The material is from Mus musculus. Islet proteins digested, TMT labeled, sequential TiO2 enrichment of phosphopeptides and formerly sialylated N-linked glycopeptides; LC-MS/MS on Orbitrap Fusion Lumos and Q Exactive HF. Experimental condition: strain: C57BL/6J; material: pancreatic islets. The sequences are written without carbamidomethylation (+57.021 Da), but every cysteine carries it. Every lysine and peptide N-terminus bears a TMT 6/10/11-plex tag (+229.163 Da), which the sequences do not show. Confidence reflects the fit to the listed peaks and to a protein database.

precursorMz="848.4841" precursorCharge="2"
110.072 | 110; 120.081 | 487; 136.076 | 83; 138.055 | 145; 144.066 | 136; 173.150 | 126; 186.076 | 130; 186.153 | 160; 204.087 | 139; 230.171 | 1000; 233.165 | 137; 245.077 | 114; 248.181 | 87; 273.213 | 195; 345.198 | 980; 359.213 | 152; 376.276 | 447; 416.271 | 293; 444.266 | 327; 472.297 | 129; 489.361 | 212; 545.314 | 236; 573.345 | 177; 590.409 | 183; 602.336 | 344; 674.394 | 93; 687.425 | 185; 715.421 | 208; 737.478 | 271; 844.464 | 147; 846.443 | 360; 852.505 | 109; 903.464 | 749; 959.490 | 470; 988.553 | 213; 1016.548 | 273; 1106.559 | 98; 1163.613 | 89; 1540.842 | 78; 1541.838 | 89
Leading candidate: N[+0.9840]VTGLEN[+0.9840]FTLK
Conf.: 0.99
Other contenders: none found
Modifications: deamidation on N1 and deamidation on N7
Cleavages seen: 10 of 10
Protein match: Thioredoxin domain-containing protein 15 (Txndc15, Q6P6J9)
Location: 165-175
Organism: Mus musculus
Precursor neutral mass: 1694.954 Da
Order not fixed by the main ion series: none
Annotation:
- 376.28: y1+ +K
- 489.36: y2+ +L
- 590.41: y3+ +T
- 737.48: y4+ +F
- 852.51: y5+ +N[+0.9840]
- 345.20: b1+ +N[+0.9840]
- 444.27: b2+ +V
- 545.31: b3+ +T
- 602.34: b4+ +G
- 715.42: b5+ +L
- 844.46: b6+ +E
- 959.49: b7+ +N[+0.9840]
- 1106.56: b8+ +F
- 416.27: a2+
- 687.43: a5+
- 245.08: int EN[+0.9840]
- 120.08: F immonium
- 230.17: intact tag